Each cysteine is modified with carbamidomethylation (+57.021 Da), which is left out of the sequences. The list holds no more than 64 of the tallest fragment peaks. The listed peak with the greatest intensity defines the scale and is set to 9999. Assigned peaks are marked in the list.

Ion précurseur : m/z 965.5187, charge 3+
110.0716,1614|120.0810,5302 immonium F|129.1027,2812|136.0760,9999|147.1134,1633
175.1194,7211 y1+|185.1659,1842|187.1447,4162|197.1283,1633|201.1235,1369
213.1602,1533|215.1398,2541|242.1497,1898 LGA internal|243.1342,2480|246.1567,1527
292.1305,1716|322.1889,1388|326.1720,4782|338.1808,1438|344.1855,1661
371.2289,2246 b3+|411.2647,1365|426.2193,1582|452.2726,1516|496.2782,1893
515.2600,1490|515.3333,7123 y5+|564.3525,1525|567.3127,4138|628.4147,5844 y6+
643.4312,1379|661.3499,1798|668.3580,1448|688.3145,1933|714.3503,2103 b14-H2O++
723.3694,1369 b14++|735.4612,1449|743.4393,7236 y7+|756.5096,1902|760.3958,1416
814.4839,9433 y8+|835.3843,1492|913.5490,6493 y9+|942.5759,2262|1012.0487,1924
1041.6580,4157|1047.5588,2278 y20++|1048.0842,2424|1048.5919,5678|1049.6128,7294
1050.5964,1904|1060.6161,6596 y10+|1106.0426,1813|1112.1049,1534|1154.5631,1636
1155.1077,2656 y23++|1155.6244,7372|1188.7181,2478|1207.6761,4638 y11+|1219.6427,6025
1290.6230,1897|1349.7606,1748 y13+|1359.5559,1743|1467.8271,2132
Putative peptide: KELTLGASQATTDEVAAFFVADLGAIVR as its M+1 isotope, probability 90%
PTMs: none; Formula: C129H209N33O42; Calculated mass: 2892.5233 Da; Order not fixed by the main ion series: K1-L3, T4-L5, G6-S8, Q9-E14, G24-V27

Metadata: Taxonomy: Homo sapiens. Precursor fragmentation: HCD.